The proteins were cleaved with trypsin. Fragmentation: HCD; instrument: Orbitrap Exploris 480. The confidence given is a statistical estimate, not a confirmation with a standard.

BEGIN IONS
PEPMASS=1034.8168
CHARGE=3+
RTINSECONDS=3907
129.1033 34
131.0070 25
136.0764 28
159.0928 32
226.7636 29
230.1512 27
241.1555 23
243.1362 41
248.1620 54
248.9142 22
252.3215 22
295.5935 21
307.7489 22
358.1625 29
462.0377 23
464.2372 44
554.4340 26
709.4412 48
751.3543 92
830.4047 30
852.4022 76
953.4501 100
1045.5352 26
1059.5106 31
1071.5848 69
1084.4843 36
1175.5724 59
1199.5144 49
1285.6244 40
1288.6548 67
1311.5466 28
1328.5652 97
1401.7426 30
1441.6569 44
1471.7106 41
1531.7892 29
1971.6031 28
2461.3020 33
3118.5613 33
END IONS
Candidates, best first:
1) TKLIDETQDMLLEMLEDMTTGTESETK 99%
Formula: C128H216N30O52S3
Calculated mass: 3101.4342 Da
Error: -1.8 ppm
Explained intensity: 57%
Precursor neutral mass: 3101.429 Da
What each peak is:
y1-H2O: 129.1033
b2: 230.1512
int(LE): 243.1362
y2: 248.1620
int(IDE): 358.1625
y4: 464.2372
y7: 751.3543
y8: 852.4022
y9: 953.4501
y10: 1084.4843
b10: 1175.5724
y11: 1199.5144
b11: 1288.6548
y12-NH3: 1311.5466
y12: 1328.5652
b12: 1401.7426
y13: 1441.6569